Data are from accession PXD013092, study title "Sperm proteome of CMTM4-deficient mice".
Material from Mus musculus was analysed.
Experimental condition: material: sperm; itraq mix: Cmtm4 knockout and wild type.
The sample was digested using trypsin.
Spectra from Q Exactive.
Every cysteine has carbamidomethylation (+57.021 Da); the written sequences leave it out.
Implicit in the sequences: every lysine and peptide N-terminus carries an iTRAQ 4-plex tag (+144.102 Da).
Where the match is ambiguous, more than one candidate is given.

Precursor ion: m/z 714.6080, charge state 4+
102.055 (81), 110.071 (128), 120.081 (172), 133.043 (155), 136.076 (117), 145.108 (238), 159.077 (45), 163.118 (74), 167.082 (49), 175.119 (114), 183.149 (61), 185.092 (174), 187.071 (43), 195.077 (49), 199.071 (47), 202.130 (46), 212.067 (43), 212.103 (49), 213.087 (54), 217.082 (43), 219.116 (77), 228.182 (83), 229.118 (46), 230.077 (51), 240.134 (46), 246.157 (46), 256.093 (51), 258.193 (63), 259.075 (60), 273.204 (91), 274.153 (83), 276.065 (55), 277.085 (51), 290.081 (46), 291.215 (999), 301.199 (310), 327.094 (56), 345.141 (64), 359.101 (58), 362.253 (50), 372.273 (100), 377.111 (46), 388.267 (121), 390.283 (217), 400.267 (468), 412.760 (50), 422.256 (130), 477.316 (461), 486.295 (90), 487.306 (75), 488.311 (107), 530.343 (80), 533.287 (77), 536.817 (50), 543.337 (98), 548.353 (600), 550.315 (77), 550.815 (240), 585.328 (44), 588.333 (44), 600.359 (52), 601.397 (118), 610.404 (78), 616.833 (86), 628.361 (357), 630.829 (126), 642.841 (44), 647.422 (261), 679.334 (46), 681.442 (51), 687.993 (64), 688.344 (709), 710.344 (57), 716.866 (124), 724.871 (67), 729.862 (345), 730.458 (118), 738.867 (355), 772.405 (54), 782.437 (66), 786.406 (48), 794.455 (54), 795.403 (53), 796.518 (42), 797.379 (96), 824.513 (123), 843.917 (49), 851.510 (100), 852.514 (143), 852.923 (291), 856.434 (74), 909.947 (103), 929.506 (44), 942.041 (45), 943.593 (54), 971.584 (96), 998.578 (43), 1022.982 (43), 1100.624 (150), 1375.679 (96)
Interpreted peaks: 291.215 -> y1+, 390.283 -> y2+, 477.316 -> y3+, 548.353 -> y4+, 647.422 -> y5+, 794.455 -> y6+, 274.153 -> b1+, 543.337 -> b3+, 824.513 -> b6+, 412.760 -> b6++, 971.584 -> b7+, 486.295 -> b7++, 1100.624 -> b8+, 550.815 -> b8++, 630.829 -> b9++, 1375.679 -> b10+, 688.344 -> b10++, 738.867 -> b11++, 795.403 -> b12++, 852.923 -> b13++, 909.947 -> b14++, 273.204 -> y1-H2O+, 372.273 -> y2-H2O+, 530.343 -> y4-H2O+, 730.458 -> y6-CH4SO+, 679.334 -> b10-H2O++, 729.862 -> b11-H2O++, 786.406 -> b12-H2O++, 843.917 -> b13-H2O++, 1022.982 -> b16-NH3++, 246.157 -> a1+, 796.518 -> a6+, 159.077 -> internal AS, 199.071 -> internal DT-H2O, 217.082 -> internal DT, 229.118 -> internal LD, 230.077 -> internal DN, 259.075 -> internal EM(ox)-H2O, 276.065 -> internal CD, 277.085 -> internal EM(ox), 290.081 -> internal EC, 359.101 -> internal CDT-H2O, 377.111 -> internal CDT, 102.055 -> E immonium, 120.081 -> F immonium, 133.043 -> C(cam) immonium, 145.108 -> intact tag
Candidate peptides:
  EIRPLAFECDTLDNNEM(ox)VASVK [secure]
Mods: oxidation on M17 | Elemental formula: C116[13C]6H199N31[15N]2O41S2 | Calculated mass: 2854.4085 Da | Share of listed intensity explained: 61% | Residues the ladder does not order: I2-R3, P4-A6, N15-E16